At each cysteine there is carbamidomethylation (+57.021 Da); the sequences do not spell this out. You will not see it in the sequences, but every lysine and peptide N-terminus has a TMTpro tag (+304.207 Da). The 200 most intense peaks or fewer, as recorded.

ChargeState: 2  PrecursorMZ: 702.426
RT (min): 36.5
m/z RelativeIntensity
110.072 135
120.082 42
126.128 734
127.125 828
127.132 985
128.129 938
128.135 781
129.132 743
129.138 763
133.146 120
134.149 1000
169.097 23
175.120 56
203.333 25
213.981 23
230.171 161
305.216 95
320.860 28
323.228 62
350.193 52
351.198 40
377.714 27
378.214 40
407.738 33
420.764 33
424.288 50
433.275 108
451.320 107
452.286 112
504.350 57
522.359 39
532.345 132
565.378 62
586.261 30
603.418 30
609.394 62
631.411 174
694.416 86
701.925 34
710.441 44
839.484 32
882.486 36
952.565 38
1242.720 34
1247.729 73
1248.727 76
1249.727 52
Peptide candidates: {"FLETSAK": "about even", "FIETSAK": "about even"}
These differ only by I and L, which have the same mass.
Assignments, assuming the first: [(451.320, "y1"), (522.359, "y2"), (609.394, "y3"), (710.441, "y4"), (839.484, "y5"), (952.565, "y6"), (452.286, "b1"), (565.378, "b2"), (694.416, "b3"), (882.486, "b5"), (504.350, "y2-18"), (424.288, "a1"), (120.082, "immonium F"), (305.216, "intact tag"), (126.128, "reporter"), (127.125, "reporter"), (127.132, "reporter"), (128.129, "reporter"), (128.135, "reporter"), (129.132, "reporter"), (129.138, "reporter"), (133.146, "reporter"), (134.149, "reporter")]

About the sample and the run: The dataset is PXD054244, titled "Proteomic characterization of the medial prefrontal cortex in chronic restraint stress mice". Sampled organism(s): Mus musculus. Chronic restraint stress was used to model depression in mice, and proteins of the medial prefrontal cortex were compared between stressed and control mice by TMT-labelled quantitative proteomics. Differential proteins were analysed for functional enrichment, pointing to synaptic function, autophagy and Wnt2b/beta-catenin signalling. Experimental condition: material: medial prefrontal cortex. Proteins were proteolysed with trypsin. The mass spectrometer used for acquisition was Orbitrap Fusion Lumos.